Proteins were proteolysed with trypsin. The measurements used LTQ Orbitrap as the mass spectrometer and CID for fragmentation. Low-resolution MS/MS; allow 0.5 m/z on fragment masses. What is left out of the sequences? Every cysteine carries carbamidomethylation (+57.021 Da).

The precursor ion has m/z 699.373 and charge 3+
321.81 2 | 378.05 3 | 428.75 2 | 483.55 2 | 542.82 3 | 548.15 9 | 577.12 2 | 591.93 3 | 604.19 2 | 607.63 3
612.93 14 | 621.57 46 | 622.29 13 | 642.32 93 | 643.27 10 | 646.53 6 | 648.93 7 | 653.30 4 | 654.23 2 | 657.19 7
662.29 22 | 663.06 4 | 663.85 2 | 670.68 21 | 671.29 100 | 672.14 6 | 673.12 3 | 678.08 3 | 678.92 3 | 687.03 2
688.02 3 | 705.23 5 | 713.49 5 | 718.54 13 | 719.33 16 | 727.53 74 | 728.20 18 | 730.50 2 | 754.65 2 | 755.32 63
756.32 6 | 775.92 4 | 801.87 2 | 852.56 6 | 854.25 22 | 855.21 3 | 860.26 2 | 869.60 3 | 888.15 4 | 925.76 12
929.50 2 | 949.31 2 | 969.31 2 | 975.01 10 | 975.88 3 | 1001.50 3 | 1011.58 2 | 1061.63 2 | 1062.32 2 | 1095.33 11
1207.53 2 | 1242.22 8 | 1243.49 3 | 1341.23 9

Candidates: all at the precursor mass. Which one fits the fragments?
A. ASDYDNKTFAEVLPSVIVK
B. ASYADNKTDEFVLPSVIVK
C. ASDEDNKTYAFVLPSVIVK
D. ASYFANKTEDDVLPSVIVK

The answer is ASYADNKTDEFVLPSVIVK, option B. Matched b and y ions by option: 15 for A, 22 for B, 18 for C and 19 for D.

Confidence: firm
Labelled peaks: 642.32 y6, 755.32 y7, 378.05 y7 2+, 854.25 y8, 1001.50 y9, 852.56 y15 2+, 888.15 y16 2+, 969.31 y17 2+, 1095.33 b10, 548.15 b10 2+, 1242.22 b11, 621.57 b11 2+, 1341.23 b12, 671.29 b12 2+, 727.53 b13 2+, 925.76 b17 2+, 662.29 b12-H2O 2+, 718.54 b13-H2O 2+, 860.26 b16-H2O 2+, 643.27 y6 iso1, 756.32 y7 iso1, 855.21 y8 iso1